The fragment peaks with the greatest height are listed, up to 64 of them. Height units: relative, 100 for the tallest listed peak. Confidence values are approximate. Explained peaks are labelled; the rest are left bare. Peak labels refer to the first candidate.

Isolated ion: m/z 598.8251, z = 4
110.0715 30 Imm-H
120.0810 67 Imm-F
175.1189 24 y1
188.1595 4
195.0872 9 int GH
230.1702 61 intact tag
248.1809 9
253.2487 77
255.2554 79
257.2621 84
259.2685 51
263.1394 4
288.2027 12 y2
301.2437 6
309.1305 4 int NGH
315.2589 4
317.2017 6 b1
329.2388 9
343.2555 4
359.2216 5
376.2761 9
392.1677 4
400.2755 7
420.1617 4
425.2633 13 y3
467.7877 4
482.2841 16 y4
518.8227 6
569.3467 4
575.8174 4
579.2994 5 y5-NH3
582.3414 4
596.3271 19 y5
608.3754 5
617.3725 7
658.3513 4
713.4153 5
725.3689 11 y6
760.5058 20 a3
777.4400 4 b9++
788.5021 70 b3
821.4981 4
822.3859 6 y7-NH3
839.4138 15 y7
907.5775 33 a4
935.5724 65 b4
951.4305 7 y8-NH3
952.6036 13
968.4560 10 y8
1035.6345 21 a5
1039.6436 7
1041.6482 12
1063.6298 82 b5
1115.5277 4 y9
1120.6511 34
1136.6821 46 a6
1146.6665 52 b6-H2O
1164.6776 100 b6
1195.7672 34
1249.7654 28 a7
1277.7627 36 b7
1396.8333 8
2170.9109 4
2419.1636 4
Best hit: (+229.16)-SNK(+229.16)FQTLFENENGHIR, probability 0.99
Modified residues: a TMT 6/10/11-plex tag on the N-terminus and a TMT 6/10/11-plex tag on K3
Theoretical neutral mass: 2391.2701 Da
Explained intensity: 63%
Order not fixed by the main ion series: N2-K3

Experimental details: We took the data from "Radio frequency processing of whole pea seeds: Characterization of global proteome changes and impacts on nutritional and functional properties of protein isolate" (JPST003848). Sampled organism(s): Lathyrus oleraceus subsp. oleraceus. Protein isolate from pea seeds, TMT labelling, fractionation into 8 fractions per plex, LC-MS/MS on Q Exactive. Sample details: material: seed protein isolate. Proteolysis was carried out with trypsin. Tandem mass spectra were obtained on Q Exactive.